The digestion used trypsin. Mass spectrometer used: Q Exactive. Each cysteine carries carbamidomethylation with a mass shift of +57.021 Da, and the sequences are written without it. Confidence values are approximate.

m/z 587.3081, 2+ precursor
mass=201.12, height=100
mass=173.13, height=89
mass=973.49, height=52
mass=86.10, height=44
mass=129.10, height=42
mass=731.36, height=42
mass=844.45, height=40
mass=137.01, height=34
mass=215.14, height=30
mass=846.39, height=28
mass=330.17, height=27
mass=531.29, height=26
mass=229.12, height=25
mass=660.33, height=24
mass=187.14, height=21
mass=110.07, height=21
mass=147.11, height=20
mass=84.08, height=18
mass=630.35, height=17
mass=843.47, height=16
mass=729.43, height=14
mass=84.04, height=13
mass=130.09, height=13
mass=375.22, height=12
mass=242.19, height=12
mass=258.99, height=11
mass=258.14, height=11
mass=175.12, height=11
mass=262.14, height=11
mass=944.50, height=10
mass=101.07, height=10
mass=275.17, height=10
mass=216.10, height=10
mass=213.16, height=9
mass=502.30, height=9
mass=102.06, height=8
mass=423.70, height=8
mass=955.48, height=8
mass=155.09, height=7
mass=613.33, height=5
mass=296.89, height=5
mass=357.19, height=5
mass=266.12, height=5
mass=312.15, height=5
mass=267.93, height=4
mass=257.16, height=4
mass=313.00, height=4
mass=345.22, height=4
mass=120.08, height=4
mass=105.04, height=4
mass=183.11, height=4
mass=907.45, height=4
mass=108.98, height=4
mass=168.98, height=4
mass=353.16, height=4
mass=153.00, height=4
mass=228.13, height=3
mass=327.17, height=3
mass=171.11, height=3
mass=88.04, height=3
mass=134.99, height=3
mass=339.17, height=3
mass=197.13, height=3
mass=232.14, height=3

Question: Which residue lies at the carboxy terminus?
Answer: Arginine, written R.

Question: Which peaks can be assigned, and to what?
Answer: 175.12: y1, 345.22: y3, 531.29: y5, 660.33: y6, 731.36: y7, 844.45: y8, 973.49: y9, 201.12: b2, 330.17: b3, 257.16: y2-NH3, 357.19: y7-H2O(2+), 955.48: y9-H2O, 183.11: b2-H2O, 312.15: b3-H2O, 173.13: a2, 171.11: internal-AV, 229.12: internal-VE, 84.04: immonium E-H2O, 86.10: immonium L/I, 102.06: immonium E

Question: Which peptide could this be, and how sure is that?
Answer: TVELAEGEAVR [99%]